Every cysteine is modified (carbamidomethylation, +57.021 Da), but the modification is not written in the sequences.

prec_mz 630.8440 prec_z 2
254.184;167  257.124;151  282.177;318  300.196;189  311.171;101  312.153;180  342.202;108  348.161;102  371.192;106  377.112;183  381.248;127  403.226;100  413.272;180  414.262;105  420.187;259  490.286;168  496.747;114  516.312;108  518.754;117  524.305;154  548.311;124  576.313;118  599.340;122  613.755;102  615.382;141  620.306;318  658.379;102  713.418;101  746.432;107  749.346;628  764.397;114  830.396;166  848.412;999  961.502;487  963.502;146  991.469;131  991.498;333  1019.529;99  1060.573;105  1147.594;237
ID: ISVIVETVYTH 0.99
Elemental formula: C58H93N13O18
Theoretical neutral mass: 1259.6762 Da
Cleavages seen: 8 of 10
Observed mass: 1259.673 Da
Peptide ends: one end was not made by the enzyme
Order taken from the database: T7-V8, T10-H11
Fragment assignments:
848.41  y_7
749.35  y_6
961.50  y_8
282.18  b_3-H2O
620.31  y_5
420.19  y_3
1147.59  y_10
300.20  b_3
413.27  b_4
830.40  y_7-H2O
257.12  y_2
342.20  internal IVE
1060.57  y_9

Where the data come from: The sample was prepared from Homo sapiens. The study asks which C-terminal tail residues of glucagon-family class B1 GPCRs (GCGR, GIPR, GLP-1R) become phosphorylated after agonist stimulation. In this bottom-up dataset, HEK293-derived cells transiently expressing FLAG-tagged GCGR or GIPR were stimulated for 10 min with 1 µM native peptide agonist or DMSO vehicle. In a further GCGR experiment, cells were treated with a biotinylated agonist or antagonist and the receptor was enriched on streptavidin. Receptors were immunoprecipitated or enriched and digested with trypsin for phosphopeptide quantification. For digestion, trypsin was used.